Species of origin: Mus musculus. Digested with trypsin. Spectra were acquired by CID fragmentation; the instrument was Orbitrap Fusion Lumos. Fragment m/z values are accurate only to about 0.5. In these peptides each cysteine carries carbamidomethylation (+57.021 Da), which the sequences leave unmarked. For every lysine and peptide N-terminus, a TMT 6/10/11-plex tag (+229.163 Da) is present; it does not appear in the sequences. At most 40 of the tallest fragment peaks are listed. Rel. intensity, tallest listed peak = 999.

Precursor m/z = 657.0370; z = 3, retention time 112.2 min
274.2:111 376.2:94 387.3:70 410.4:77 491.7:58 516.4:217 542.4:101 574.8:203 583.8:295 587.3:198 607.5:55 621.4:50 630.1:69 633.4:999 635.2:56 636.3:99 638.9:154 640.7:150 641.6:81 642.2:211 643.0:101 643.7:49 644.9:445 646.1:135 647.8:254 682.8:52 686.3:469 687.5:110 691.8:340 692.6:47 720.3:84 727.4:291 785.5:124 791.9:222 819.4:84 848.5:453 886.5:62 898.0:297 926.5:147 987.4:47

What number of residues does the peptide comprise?
It has 16 residues.

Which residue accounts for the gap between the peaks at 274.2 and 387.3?
The two peaks differ by 113.1; this matches leucine or isoleucine (L/I), residue mass 113.1.

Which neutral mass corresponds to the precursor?
Subtract 1.00728 from the m/z and multiply the result by 3: 1968.089 Da.

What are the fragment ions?
y2+ +VR 274.2, y3+ +L 387.3, y4+ +E 516.4, y5+ +A 587.3, y6+ +V 686.3, y7+ +V 785.5, y8+ +T 886.5, y9+ +T 987.4, b5+ 720.3, b6+ +V 819.4, b6++ 410.4, b7++ +Y 491.7, b8++ +T 542.4, b10++ +TV 642.2, b11++ +V 691.8, b12++ +A 727.4, b13++ +E 791.9, b14++ +L 848.5, b15++ +V 898.0, b9-H2O++ 583.8, b10-H2O++ 633.4

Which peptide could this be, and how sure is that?
#1 AYAANVYTTVVAELVR	high, 99%

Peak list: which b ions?
b5, b6, b7, b8, b10, b11, b12, b13, b14 and b15.